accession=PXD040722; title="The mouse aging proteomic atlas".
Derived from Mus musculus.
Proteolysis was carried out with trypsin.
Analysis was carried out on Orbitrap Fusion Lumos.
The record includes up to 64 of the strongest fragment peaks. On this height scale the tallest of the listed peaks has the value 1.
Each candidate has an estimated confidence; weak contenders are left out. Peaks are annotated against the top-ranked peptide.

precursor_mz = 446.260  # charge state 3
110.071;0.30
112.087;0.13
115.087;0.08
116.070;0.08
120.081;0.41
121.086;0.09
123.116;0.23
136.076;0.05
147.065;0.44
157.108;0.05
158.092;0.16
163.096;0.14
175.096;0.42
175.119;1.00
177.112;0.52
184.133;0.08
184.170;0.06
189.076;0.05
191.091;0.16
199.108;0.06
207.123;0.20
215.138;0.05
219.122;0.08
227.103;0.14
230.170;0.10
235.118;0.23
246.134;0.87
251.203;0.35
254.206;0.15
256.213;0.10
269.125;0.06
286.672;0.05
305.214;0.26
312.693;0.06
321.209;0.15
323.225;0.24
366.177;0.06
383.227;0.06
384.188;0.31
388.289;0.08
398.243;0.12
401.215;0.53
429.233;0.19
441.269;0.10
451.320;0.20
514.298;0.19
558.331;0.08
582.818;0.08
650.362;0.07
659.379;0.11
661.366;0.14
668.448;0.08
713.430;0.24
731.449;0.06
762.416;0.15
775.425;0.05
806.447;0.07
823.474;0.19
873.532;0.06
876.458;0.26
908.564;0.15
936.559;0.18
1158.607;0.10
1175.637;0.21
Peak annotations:
m/z 112.087: imm(R-NH3)
m/z 120.081: imm(F)
m/z 121.086: imm(F) iso1
m/z 157.108: y(1)-H2O
m/z 158.092: y(1)-NH3
m/z 175.119: y(1)
m/z 305.214: tag ion
m/z 384.188: y(3)-NH3
m/z 401.215: y(3)
m/z 514.298: y(4)
m/z 558.331: b(2)-NH3
m/z 659.379: b(3)-NH3
m/z 661.366: y(5)
m/z 762.416: y(6)
m/z 806.447: b(4)-NH3
m/z 823.474: b(4)
m/z 876.458: y(7)
m/z 908.564: a(5)
m/z 936.559: b(5)
Best candidate: [TMTpro]-RNTFIPER (confident, 99%)
Intensity explained: 38%; Neutral mass: 1335.758 Da; Residues the ladder does not order: P6-E7